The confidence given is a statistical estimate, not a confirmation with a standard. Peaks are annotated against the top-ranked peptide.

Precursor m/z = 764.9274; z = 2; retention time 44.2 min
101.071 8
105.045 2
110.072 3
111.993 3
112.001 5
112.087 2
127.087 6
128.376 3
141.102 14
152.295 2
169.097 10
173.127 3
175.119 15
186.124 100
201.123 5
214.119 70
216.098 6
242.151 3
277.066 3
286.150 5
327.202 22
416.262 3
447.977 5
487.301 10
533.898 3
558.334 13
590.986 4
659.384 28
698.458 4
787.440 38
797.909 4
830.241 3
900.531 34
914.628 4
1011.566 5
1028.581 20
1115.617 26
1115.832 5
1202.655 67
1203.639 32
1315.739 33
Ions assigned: 175.119 y1 +R; 416.262 y3 +LQ; 487.301 y4 +A; 558.334 y5 +A; 659.384 y6 +T; 787.440 y7 +Q; 900.531 y8 +L; 1028.581 y9 +Q; 1115.617 y10 +S; 1202.655 y11 +S; 1315.739 y12 +L; 214.119 b2 +NV; 327.202 b3 +L; 286.150 y2-NH3; 1011.566 y9-NH3; 186.124 a2; 173.127 int LS-CO; 201.123 int LS; 216.098 int SQ; 242.151 int QL; 101.071 imm. Q; 112.087 imm. R-NH3
Likeliest peptide: NVLSSQLQTAALQR (near certain)
PTMs: none; Calculated mass: 1527.8369 Da; Precursor mass error: +2.2 ppm; Explained intensity: 82%; Bonds covered: 11 of 13; Source protein: Basic membrane protein (TPE_2259, S6A1J5); Residues: 315-328; Observed mass: 1527.840 Da

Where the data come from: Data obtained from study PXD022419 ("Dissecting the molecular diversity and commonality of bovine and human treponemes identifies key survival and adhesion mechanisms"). Sample details: organism: Treponema pedis; material: cell pellet. Enzyme: trypsin. Data acquired on Q Exactive.